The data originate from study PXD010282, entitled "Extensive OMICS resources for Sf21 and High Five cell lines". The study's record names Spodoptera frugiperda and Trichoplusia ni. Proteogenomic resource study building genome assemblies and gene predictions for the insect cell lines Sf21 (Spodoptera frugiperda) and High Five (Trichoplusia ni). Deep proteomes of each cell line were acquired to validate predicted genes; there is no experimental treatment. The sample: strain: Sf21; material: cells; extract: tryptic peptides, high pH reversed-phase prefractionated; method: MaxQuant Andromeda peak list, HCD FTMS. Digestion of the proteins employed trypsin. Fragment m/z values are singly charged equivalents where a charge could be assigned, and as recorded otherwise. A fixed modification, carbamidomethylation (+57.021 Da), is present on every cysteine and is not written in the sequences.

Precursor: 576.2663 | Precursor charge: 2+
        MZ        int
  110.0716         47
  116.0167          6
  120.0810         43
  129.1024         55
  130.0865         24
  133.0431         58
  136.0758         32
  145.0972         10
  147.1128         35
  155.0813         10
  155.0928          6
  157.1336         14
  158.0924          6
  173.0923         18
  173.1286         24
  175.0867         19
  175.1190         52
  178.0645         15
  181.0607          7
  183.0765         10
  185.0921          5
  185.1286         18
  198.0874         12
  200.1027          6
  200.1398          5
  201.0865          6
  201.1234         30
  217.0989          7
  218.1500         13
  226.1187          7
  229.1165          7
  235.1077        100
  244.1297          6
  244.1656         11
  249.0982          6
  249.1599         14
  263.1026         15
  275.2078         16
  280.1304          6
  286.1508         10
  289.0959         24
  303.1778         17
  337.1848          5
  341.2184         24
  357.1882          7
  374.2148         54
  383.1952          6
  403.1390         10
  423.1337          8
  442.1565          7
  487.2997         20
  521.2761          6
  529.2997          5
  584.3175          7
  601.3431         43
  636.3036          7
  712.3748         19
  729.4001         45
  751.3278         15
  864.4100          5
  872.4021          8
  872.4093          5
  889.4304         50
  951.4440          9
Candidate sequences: {"DFCQNIAQR": "99%"}
Modified residues: only the fixed ones | Chemical formula: C47H74N16O16S | Calculated mass: 1150.5189 Da | Precursor mass error: -0.8 ppm | Intensity explained: 53% | Neutral mass: 1150.518 Da | Order not shown by the fragments: D1-F2
Interpreted peaks: 120.0810 imm(F); 133.0431 imm(C(cam)); 157.1336 internal IA-28; 158.0924 y1-17; 175.1190 y1; 185.1286 internal IA; 200.1027 internal AQ; 235.1077 a2; 263.1026 b2; 286.1508 y2-17; 289.0959 internal CQ; 303.1778 y2; 357.1882 y3-17; 374.2148 y3; 403.1390 internal CQN; 423.1337 b3; 487.2997 y4; 584.3175 y5-17; 601.3431 y5; 712.3748 y6-17; 729.4001 y6; 872.4021 y7-17; 889.4304 y7